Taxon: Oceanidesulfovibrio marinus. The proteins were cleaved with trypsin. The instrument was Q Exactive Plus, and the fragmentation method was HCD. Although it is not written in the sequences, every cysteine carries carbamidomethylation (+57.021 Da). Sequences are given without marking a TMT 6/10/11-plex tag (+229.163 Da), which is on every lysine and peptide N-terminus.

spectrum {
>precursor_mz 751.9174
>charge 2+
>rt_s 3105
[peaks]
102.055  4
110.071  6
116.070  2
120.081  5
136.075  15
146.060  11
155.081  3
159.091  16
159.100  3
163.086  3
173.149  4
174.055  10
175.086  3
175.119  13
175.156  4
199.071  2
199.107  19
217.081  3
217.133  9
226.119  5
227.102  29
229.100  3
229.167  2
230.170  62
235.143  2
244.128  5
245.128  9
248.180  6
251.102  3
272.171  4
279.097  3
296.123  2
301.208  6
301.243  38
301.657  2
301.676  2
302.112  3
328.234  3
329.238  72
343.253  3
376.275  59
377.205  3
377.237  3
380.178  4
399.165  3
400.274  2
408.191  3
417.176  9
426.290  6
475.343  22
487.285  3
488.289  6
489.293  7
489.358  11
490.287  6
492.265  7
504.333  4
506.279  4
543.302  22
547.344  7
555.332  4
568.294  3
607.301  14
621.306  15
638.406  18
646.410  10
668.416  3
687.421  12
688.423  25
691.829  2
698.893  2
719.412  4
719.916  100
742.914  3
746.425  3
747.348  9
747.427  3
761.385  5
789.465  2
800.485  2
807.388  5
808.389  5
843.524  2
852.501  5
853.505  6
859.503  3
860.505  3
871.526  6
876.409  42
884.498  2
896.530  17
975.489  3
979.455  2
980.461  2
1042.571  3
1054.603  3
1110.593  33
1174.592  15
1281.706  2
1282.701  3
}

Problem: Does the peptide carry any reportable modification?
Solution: Yes (oxidation on M8).

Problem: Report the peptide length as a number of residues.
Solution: It has 10 residues.

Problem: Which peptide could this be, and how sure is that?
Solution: VPEILDWM[Oxidation]VR, 99%

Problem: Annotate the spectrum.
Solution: 102.055 (imm E), 159.091 (imm W), 175.119 (y1), 230.170 (tag ion), 301.243 (a1), 329.238 (b1), 426.290 (b2), 543.302 (y4-CH4SO), 555.332 (b3), 568.294 (internal-PEILD), 607.301 (y4), 668.416 (b4), 719.916 (parent-CH4SO++), 742.914 (parent-H2O++), 884.498 (y7-CH4SO), 896.530 (b6), 1110.593 (y9-CH4SO), 1174.592 (y9)

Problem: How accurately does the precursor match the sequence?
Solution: Expected m/z 751.9156; deviation +2.4 ppm.

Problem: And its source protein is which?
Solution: C4-dicarboxylate ABC transporter substrate-binding protein (DQK91_04470, A0A6P1ZK02), residues 119 to 128.

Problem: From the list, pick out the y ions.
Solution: y1, y4 and y9.

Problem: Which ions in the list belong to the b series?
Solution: b1, b2, b3, b4 and b6.